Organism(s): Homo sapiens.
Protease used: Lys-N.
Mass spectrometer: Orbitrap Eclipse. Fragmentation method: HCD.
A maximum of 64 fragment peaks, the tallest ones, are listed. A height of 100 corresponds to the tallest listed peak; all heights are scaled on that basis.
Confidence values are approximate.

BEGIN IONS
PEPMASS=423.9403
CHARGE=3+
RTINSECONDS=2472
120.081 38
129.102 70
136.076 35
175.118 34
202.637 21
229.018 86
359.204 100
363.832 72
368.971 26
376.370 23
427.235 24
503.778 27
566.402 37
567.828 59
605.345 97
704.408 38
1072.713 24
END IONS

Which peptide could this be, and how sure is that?
1. KKPVIVFVPSR	very high, 99%

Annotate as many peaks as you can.
- y1, 175.118
- y3, 359.204
- y5, 605.345
- y6, 704.408
- b2^2+, 129.102
- b5, 566.402
- immonium F, 120.081

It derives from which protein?
U5 small nuclear ribonucleoprotein 200 kDa helicase (SNRNP200, O75643), residues 1556 to 1566.

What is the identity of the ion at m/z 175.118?
Peak m/z 175.118 -> y1: the last residue (R), charge 1+.

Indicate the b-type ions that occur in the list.
b2 and b5.